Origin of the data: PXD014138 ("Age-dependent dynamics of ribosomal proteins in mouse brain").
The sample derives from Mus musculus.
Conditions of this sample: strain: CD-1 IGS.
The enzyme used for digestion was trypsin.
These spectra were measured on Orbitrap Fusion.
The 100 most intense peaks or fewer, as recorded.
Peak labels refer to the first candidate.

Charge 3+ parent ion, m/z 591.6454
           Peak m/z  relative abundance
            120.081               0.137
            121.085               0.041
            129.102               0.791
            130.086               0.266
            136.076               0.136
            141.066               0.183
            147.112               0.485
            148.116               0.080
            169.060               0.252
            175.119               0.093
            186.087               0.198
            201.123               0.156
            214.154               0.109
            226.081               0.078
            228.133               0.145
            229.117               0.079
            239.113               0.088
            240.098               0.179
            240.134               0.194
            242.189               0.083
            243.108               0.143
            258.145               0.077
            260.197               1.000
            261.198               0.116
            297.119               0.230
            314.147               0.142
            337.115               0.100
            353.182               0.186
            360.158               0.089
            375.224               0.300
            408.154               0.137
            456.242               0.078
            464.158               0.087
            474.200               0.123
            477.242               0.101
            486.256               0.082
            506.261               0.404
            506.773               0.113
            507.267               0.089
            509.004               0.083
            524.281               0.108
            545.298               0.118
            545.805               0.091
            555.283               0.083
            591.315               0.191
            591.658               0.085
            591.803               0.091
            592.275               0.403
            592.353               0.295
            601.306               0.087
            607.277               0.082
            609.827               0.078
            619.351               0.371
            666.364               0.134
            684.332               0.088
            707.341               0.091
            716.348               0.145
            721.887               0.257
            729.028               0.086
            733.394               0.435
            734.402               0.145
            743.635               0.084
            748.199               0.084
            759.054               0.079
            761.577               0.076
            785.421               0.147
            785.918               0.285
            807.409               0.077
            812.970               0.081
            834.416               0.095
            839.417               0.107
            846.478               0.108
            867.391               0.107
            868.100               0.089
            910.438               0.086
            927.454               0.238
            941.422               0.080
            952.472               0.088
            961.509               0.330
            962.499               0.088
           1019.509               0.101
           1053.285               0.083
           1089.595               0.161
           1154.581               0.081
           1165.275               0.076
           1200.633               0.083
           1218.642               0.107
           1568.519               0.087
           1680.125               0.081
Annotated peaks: 147.112 y1+; 260.197 y2+; 375.224 y3+; 506.261 y4+; 619.351 y5+; 733.394 y6+; 846.478 y7+; 961.509 y8+; 1089.595 y9+; 545.298 y9++; 1218.642 y10+; 609.827 y10++; 666.364 y11++; 186.087 b2+; 314.147 b3+; 555.283 b5+; 684.332 b6+; 927.454 b8+; 1154.581 b10+; 129.102 y1-H2O+; 130.086 y1-NH3+; 242.189 y2-H2O+; 1200.633 y10-H2O+; 601.306 y10-NH3++; 721.887 y12-NH3++; 785.421 y13-H2O++; 785.918 y13-NH3++; 169.060 b2-NH3+; 297.119 b3-NH3+; 910.438 b8-NH3+; 201.123 internal DL-CO; 228.133 internal LN; 229.117 internal DL; 240.134 internal EK-H2O; 243.108 internal NQ; 258.145 internal EK; 360.158 internal LMD; 474.200 internal NLMD; 486.256 internal LEKD; 148.116 y1+ isotope; 261.198 y2+ isotope; 507.267 y4+ isotope; 545.805 y9++ isotope; 734.402 y6+ isotope
Top candidate: ANQQLEKDLNLMDIK, confident, 99%
Calculated monoisotopic mass: 1771.9138 Da | Precursor mass error: +0.3 ppm | Share of listed intensity explained: 64% | Bonds covered: 13 of 14 | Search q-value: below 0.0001 | Protein match: Ras GTPase-activating-like protein IQGAP2 (Iqgap2, Q3UQ44) | Position in protein: 817-831 | Taxon: Mus musculus | Order not fixed by the main ion series: A1-N2